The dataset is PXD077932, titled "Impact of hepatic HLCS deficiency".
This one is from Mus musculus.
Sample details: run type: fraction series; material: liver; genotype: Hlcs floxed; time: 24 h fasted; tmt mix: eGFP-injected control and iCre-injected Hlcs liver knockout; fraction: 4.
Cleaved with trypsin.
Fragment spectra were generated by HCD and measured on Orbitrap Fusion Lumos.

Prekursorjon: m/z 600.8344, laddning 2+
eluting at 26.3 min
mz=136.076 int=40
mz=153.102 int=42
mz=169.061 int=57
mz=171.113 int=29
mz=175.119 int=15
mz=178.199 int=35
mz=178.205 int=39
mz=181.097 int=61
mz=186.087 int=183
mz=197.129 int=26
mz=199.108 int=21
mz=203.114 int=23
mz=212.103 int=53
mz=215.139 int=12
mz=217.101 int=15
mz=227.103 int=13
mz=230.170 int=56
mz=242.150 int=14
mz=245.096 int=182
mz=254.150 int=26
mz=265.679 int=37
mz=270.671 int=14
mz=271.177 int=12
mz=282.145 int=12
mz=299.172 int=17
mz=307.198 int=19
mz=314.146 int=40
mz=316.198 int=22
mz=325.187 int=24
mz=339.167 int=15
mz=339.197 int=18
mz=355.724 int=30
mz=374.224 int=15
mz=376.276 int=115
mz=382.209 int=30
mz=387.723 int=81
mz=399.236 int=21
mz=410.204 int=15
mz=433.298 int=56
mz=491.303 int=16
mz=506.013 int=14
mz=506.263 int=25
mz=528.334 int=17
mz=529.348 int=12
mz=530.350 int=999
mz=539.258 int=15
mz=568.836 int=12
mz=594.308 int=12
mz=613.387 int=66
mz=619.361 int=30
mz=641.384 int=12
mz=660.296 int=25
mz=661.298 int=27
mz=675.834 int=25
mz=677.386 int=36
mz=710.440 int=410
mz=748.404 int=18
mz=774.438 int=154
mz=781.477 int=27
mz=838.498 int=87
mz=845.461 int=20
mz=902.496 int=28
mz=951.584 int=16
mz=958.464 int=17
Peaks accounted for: 376.276 is y1 +K[+229.1629]; 433.298 is y2 +G; 530.350 is y3 +P; 677.386 is y4 +M[+15.9949]; 774.438 is y5 +P; 387.723 is y5++; 902.496 is y7 +GA; 186.087 is b2 +GQ; 299.172 is b3 +I; 613.387 is y4-CH4SO; 710.440 is y5-CH4SO; 355.724 is y5-CH4SO++; 781.477 is y6-CH4SO; 838.498 is y7-CH4SO; 951.584 is y8-CH4SO; 169.061 is b2-NH3; 282.145 is b3-NH3; 339.167 is b4-NH3; 410.204 is b5-NH3; 271.177 is a3; 568.836 is precursor-CH4SO++; 171.113 is internal IG; 217.101 is internal PM[+15.9949]-CO; 242.150 is internal QI; 245.096 is internal PM[+15.9949]; 230.170 is tag ion
Ranked matches: {"GQIGAPM[+15.9949]PGK[+229.1629]": "high"}
Mods: oxidation on M7 and a TMT 6/10/11-plex tag on K10
Formula: C49[13C]4H90N13[15N]O15S
Calculated mass: 1199.6535 Da
Backbone bonds with an ion: 7 of 9
Observed mass: 1199.654 Da